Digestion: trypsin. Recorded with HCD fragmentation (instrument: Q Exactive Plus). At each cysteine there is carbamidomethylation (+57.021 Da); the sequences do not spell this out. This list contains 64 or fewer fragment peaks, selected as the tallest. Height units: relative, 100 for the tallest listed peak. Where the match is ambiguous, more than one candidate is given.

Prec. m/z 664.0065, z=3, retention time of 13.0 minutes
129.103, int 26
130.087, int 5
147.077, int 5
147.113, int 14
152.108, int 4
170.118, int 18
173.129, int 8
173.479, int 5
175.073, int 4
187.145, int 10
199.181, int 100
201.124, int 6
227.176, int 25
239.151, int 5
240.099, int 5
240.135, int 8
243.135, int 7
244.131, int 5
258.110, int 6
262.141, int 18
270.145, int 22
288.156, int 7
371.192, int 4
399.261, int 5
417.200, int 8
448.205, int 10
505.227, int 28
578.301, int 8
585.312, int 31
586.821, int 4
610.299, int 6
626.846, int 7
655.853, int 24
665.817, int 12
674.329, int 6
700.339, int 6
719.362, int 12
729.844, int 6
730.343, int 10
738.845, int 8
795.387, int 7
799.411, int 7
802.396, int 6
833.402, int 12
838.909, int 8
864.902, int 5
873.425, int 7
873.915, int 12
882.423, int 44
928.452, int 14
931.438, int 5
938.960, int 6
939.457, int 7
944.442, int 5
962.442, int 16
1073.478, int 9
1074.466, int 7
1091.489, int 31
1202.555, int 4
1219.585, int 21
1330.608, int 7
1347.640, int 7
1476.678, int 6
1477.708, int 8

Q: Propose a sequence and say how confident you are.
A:
  IISSIEQKEENK[+86.0368]GGEDK - highly likely

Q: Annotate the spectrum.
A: y1+ = 147.113, y2+ = 262.141, y4+ = 448.205, y5+ = 505.227, y6+ = 719.362, y7+ = 833.402, y7++ = 417.200, y8+ = 962.442, y9+ = 1091.489, y10+ = 1219.585, y10++ = 610.299, y11+ = 1347.640, y11++ = 674.329, y12+ = 1476.678, y12++ = 738.845, y13++ = 795.387, y14++ = 838.909, y15++ = 882.423, y16++ = 938.960, b2+ = 227.176, y1-H2O+ = 129.103, y1-NH3+ = 130.087, y2-H2O+ = 244.131, y8-H2O+ = 944.442, y9-H2O+ = 1073.478, y9-NH3+ = 1074.466, y10-NH3+ = 1202.555, y11-NH3+ = 1330.608, y11-NH3++ = 665.817, y12-H2O++ = 729.844, y12-NH3++ = 730.343, y15-H2O++ = 873.425, y15-NH3++ = 873.915, a2+ = 199.181, int. SS-CO = 147.077, int. IS-CO = 173.129, int. SS = 175.073, int. IS = 201.124, int. EQ-H2O = 240.099, int. IE = 243.135, int. EQ = 258.110, int. ISS-H2O = 270.145, int. ISS = 288.156, int. IEQ = 371.192, y16++ isotope = 939.457

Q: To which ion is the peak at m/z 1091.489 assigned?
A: Assignment for m/z 1091.489: y9+, i.e. the last 9 residues (EENKGGEDK), charge 1+.

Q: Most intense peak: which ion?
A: The peak at m/z 199.181 belongs to a2+, i.e. the first 2 residues (II), charge 1+, minus CO.